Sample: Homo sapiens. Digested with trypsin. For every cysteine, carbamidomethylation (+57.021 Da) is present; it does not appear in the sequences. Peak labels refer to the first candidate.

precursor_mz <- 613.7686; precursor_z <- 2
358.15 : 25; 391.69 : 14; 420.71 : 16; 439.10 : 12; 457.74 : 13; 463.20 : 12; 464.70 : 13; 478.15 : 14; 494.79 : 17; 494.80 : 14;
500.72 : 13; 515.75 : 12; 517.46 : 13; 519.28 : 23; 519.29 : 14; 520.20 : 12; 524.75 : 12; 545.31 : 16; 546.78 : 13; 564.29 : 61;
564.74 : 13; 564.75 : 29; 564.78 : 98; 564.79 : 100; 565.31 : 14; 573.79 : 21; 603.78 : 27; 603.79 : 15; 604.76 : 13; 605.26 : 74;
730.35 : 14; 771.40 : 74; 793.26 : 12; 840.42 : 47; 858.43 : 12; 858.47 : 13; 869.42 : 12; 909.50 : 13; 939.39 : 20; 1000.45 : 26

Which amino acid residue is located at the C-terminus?
The residue is arginine (R).

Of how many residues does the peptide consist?
9 residues in total.

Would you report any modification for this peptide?
Yes, the following: phosphorylation on S3.

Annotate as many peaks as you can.
545.31	y4
771.40	y6
840.42	y7-H3PO4
420.71	y7-H3PO4^2
1000.45	y8-H3PO4
358.15	b3-H3PO4
439.10	b3-NH3
793.26	b6-H2O
564.78	prec-H3PO4^2
604.76	prec-H2O^2
605.26	prec-NH3^2

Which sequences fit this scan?
KCS[+79.9663]PEEIQR
P(correct): 99%